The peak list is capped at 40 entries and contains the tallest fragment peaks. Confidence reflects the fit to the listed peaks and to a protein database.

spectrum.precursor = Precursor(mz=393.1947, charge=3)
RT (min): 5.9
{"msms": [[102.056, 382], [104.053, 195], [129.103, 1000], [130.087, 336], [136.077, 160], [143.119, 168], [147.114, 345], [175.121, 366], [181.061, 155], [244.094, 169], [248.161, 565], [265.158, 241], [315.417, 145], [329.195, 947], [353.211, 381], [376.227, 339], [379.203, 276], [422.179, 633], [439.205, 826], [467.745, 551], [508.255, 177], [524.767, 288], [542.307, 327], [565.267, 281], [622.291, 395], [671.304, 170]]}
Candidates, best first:
1. ENGRVGGEMTK - 99%
Chemical formula: C46H80N16O18S; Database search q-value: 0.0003; Source protein: Small, acid-soluble spore proteins, alpha/beta type (DEACI_4024, A0A8S0X1K5); Location: 42-52; Precursor neutral mass: 1176.562 Da
Marked peaks: 129.103 is y1-H2O, 439.205 is b4-H2O, 248.161 is y2, 467.745 is y9++, 622.291 is y6, 102.056 is a1, 147.114 is y1, 130.087 is y1-NH3, 524.767 is y10++, 565.267 is y5, 379.203 is y3, 104.053 is imm. M, 244.094 is b2

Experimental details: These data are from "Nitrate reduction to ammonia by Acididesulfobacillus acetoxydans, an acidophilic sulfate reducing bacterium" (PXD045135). The sample was prepared from Acididesulfobacillus acetoxydans. The sample: strain: DSM 29876; material: cells; medium: anoxic basal medium with glycerol and yeast extract; time: mid-exponential phase; treatment: sulfate as electron acceptor (20 mM sulfate). Cleavage enzyme: trypsin. Peptides were fragmented with HCD and the spectra were recorded on Orbitrap Exploris 480.